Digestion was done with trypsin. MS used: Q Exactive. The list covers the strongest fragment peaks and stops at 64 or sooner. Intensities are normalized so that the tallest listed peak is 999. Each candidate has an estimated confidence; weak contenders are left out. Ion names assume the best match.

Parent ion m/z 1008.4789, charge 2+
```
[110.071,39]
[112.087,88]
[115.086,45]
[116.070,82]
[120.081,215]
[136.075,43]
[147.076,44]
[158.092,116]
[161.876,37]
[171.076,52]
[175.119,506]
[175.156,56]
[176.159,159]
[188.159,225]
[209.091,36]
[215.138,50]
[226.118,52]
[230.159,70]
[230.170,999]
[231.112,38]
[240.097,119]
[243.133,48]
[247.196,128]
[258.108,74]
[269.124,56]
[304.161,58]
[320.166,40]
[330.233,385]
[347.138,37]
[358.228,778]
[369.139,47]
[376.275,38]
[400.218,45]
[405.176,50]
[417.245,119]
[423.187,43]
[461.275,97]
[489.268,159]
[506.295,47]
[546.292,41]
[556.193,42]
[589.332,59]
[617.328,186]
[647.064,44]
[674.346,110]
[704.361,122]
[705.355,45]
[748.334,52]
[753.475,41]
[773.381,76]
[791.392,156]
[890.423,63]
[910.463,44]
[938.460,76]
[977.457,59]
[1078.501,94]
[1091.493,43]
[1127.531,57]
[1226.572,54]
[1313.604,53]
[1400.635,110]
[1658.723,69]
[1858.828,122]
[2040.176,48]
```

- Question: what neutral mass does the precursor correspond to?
  First m/z − 1.00728, then × 2: 2014.943 Da.

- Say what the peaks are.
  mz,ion
112.087,immonium R-NH3
120.081,immonium F
158.092,y1-NH3
175.119,y1
215.138,internal EL-CO
230.170,tag ion
240.097,internal EQ-H2O
243.133,internal EL
258.108,internal EQ
304.161,y2
330.233,a1
347.138,internal MQS
358.228,b1
400.218,y3-NH3
417.245,y3
423.187,internal SSFT
461.275,a2
489.268,b2
546.292,y4
589.332,a3
617.328,b3
674.346,y5
704.361,b4
773.381,b5-H2O
791.392,b5
890.423,y7
910.463,a6
938.460,b6
977.457,y8
1078.501,y9
1658.723,y14

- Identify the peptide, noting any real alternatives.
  {"(+229.16)-QMQSSFTSSEQELER": "99%"}

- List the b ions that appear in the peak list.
  b1, b2, b3, b4, b5 and b6.